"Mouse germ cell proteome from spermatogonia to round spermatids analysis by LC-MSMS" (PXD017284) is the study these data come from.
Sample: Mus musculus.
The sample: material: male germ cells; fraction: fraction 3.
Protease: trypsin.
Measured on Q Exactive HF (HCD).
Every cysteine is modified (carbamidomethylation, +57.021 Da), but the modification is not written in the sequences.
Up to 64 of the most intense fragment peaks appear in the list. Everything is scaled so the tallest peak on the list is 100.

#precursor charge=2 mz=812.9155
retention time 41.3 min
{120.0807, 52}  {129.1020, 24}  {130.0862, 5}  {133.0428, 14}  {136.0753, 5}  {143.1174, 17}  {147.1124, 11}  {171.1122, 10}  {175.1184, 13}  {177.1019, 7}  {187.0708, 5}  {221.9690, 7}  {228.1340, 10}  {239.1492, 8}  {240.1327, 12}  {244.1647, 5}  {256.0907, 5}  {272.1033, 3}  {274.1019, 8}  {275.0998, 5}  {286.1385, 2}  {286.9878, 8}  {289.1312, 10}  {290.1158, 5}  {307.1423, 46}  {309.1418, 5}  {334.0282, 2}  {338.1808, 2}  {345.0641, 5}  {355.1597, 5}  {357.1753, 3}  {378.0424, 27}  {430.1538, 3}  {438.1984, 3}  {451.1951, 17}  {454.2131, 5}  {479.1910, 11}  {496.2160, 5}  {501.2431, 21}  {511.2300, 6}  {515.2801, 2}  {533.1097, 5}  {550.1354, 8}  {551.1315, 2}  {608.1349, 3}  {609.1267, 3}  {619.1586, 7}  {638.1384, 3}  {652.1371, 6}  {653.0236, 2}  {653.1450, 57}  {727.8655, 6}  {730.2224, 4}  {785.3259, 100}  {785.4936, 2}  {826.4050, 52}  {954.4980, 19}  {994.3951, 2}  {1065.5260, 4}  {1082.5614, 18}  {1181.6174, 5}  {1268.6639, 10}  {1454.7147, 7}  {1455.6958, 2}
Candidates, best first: {"AVGESVQKPLDYYR": 0.99}
Mods: none
Calculated mass: 1623.8257 Da
Error: -5.7 ppm
Explained intensity: 29%
Bonds covered: 10 of 13
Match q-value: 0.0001
Order not fixed by the main ion series: A1-V2, P9-D11
Peak assignments: y_6 (826.4050); y_3 (501.2431); y_7 (954.4980); y_8 (1082.5614); a_2 (143.1174); y_1 (175.1184); y_10 (1268.6639); b_2 (171.1122); b_3 (228.1340); internal-GES (274.1019); y_12 (1454.7147); y_12++ (727.8655); y_9 (1181.6174); imm(Y) (136.0753); internal-GES-H2O (256.0907); y_8-NH3 (1065.5260); b_4 (357.1753); y_2 (338.1808); internal-VGE (286.1385)